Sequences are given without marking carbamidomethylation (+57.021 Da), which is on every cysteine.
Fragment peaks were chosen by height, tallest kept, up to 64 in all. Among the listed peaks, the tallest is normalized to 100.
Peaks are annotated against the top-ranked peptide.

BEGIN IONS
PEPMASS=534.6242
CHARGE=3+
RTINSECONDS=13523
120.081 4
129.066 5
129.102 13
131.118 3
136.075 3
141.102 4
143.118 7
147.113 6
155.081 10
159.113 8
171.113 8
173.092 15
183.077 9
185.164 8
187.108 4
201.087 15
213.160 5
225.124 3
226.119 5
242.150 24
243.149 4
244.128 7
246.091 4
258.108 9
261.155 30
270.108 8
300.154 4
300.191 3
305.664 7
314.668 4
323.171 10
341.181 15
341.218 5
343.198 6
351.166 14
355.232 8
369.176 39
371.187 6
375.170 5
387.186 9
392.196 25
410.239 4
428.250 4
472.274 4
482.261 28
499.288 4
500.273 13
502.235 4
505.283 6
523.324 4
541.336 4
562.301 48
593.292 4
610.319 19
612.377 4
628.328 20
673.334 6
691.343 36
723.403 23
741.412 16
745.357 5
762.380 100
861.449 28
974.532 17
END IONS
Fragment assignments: 147.113 y1 +K; 261.155 y2 +N; 392.196 y3 +M; 505.283 y4 +L; 562.301 y5 +G; 691.343 y6 +E; 762.380 y7 +A; 861.449 y8 +V; 974.532 y9 +L; 201.087 b2 +EA; 387.186 b4 +SV; 500.273 b5 +L; 628.328 b6 +Q; 741.412 b7 +L; 129.102 y1-H2O; 244.128 y2-NH3; 375.170 y3-NH3; 673.334 y6-H2O; 745.357 y7-NH3; 183.077 b2-H2O; 270.108 b3-H2O; 369.176 b4-H2O; 482.261 b5-H2O; 610.319 b6-H2O; 723.403 b7-H2O; 173.092 a2; 472.274 a5; 143.118 internal VA-CO; 159.113 internal SV-CO; 171.113 internal VA; 185.164 internal VL-CO; 187.108 internal SV; 213.160 internal VL; 242.150 internal LQ; 246.091 internal MN; 258.108 internal AEG; 300.154 internal VAE; 300.191 internal SVL; 341.218 internal VLQ; 355.232 internal LQL; 428.250 internal SVLQ
Assignment: EASVLQLVAEGLMNK
Estimated probability: 99%
Elemental formula: C69H120N18O23S
Error: +0.8 ppm
Share of listed intensity explained: 83%
Bond coverage: 12 of 14
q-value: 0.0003
Measured neutral mass: 1600.851 Da
Residues the ladder does not order: E1-A2, S3-V4

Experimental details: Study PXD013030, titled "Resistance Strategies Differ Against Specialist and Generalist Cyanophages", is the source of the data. Experimental condition: organism: Synechococcus; treatment: cyanophage infection. The proteins underwent trypsin digestion. Measured on Q Exactive (HCD).